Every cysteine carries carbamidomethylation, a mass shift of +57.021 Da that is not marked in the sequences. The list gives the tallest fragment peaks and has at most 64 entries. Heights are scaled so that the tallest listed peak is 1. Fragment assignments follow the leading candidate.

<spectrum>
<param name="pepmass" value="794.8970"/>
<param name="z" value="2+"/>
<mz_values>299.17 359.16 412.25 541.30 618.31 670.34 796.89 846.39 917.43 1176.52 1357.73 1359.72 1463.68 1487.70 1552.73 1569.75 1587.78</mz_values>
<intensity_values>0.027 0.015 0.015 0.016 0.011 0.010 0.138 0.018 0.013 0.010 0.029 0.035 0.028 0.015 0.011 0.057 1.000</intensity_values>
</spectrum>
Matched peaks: none made
Proposed sequence: DDPSQSTNVLGEAKK (low, 60%); something else (low, 40%)
Neutral mass: 1587.779 Da

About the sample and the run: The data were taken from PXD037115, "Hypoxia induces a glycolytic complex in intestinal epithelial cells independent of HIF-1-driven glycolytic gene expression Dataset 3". This sample is of Homo sapiens origin. Sample details: strain: Caco-2; material: cells. The digestion used trypsin. Instrument used: Q Exactive. These are deconvoluted peaks, so an ion of higher charge, the precursor included, can appear at its 1+ m/z.